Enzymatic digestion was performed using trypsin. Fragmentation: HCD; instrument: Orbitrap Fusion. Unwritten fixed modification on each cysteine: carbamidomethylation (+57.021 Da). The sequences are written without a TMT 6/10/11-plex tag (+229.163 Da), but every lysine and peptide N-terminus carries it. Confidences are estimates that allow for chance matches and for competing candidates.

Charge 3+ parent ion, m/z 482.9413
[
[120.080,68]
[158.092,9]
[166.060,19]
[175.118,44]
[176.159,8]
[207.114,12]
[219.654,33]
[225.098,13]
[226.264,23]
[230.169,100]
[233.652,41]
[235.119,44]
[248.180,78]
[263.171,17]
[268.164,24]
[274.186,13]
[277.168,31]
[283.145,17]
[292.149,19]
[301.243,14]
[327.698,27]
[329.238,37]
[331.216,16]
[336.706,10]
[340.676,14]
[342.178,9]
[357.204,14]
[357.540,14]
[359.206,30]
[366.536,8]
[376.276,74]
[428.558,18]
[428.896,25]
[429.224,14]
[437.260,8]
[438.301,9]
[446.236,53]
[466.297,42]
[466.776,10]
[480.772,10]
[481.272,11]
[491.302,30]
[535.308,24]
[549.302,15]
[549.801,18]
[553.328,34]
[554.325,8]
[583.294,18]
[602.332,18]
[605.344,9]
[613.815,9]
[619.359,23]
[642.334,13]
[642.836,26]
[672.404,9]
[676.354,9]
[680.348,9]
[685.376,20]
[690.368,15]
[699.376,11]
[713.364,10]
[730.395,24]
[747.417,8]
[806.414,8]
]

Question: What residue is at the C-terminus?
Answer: Lysine, i.e. K.

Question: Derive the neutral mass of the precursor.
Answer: Neutral mass = 3 × (m/z − 1.00728) = 1445.802 Da.

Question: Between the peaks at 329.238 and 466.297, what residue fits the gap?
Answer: Difference 137.059, in line with histidine (H) (residue mass 137.059).

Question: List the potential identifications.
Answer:
* VHSFQQDK 99%

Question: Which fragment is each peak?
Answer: 120.080 [F immonium]; 230.169 [intact tag]; 233.652 [b(2)++]; 268.164 [b(3)-H2O++]; 277.168 [b(3)++]; 301.243 [a(1)+]; 329.238 [b(1)+]; 376.276 [y(1)+]; 438.301 [a(2)+]; 466.297 [b(2)+]; 491.302 [y(2)+]; 553.328 [b(3)+]; 602.332 [y(3)-NH3+]; 619.359 [y(3)+]; 730.395 [y(4)-NH3+]; 747.417 [y(4)+]

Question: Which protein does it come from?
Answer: Treslin (TICRR, Q7Z2Z1), residues 1043 to 1050.